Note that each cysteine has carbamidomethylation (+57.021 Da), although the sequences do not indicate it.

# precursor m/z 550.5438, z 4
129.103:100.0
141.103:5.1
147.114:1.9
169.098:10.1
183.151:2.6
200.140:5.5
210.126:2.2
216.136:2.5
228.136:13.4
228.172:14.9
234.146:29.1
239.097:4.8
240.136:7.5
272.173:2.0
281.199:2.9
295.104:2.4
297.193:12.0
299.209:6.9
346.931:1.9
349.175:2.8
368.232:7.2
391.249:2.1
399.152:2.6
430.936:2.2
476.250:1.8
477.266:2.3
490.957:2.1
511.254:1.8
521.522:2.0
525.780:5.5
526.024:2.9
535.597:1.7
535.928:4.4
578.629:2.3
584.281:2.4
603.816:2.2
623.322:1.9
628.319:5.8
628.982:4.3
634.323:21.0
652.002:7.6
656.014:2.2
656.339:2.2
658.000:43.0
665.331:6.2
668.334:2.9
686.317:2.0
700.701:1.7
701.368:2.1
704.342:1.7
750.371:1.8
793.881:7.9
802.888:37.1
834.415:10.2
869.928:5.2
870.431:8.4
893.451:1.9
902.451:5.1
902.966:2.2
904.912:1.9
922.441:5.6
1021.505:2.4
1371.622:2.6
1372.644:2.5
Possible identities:
1) VKAPAKPGDEGKVEQGMKDSK	confident, 99%
Modifications: none
Theoretical neutral mass: 2198.1365 Da
Precursor mass error: +4.3 ppm
Intensity explained: 76%
Bonds covered: 15 of 20
Source protein: Pleckstrin homology domain-containing family G member 5 (PLEKHG5, O94827)
Observed mass: 2198.146 Da
Stretches of unproven order: A5-K6, P7-D9, E14-Q15, G16-M17
Explained peaks: 129.103 [y(1)-H2O] | 141.103 [b(3)-H2O^2] | 147.114 [y(1)] | 169.098 [int AP] | 200.140 [int KA] | 216.136 [y(2)-H2O] | 228.172 [b(2)] | 234.146 [y(2)] | 240.136 [int APA] | 281.199 [b(3)-H2O] | 297.193 [int KAP] | 299.209 [b(3)] | 349.175 [y(3)] | 368.232 [int KAPA] | 399.152 [int PGDE] | 477.266 [y(4)] | 511.254 [y(9)^2] | 525.780 [b(11)^2] | 535.597 [y(15)^3] | 603.816 [y(11)^2] | 634.323 [y(18)^3] | 656.014 [b(19)^3] | 658.000 [y(19)^3] | 665.331 [y(6)] | 668.334 [y(12)^2] | 700.701 [y(20)^3] | 793.881 [y(15)-H2O^2] | 802.888 [y(15)^2] | 893.451 [y(17)-H2O^2] | 902.451 [y(17)^2] | 922.441 [y(8)] | 1021.505 [y(9)]

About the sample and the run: Sample species: Homo sapiens. The protease used was trypsin. Fragmentation was carried out by HCD.